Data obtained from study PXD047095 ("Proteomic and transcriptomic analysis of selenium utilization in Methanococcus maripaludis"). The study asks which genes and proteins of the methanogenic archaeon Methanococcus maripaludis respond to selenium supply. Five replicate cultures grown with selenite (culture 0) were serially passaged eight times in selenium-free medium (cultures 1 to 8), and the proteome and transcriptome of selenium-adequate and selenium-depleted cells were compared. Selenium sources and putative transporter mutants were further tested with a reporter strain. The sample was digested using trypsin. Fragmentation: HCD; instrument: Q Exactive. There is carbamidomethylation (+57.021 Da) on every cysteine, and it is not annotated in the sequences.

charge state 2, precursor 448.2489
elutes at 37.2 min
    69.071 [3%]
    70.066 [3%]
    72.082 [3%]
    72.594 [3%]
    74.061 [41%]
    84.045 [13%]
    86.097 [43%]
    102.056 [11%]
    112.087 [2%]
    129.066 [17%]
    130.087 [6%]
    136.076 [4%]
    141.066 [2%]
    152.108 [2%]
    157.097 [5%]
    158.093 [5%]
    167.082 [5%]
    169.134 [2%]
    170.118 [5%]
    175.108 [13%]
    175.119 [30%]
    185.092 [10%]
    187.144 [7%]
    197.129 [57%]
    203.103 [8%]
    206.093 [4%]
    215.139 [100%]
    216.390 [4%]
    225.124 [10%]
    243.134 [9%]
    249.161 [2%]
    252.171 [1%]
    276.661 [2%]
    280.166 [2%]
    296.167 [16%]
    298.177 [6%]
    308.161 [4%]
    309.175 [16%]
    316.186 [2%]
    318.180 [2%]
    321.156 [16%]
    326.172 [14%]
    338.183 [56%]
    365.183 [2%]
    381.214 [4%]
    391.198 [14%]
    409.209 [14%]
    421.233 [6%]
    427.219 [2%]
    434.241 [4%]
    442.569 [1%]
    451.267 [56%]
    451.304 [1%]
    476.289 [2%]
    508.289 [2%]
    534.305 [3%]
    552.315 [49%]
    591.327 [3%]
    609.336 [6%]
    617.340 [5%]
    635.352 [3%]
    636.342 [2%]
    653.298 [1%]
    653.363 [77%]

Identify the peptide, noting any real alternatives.
EITTIYR (secure)

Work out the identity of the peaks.
175.119	y1
338.183	y2
451.267	y3
552.315	y4
276.661	y4^2
653.363	y5
243.134	b2
158.093	y1-17
321.156	y2-17
434.241	y3-17
534.305	y4-18
635.352	y5-18
636.342	y5-17
318.180	y5-18^2
225.124	b2-18
326.172	b3-18
427.219	b4-18
102.056	a1
215.139	a2
316.186	a3
175.108	int TT-28
185.092	int TT-18
203.103	int TT
74.061	T immonium
84.045	E-18 immonium
86.097	L/I immonium
112.087	R-17 immonium
136.076	Y immonium

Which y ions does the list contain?
y1, y2, y3, y4 and y5.

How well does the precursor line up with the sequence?
The calculated value is m/z 448.2478, and the resulting error is +2.4 ppm.

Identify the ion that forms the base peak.
For m/z 215.139, the assignment is a2: the first 2 residues (EI), charge 1+, minus CO.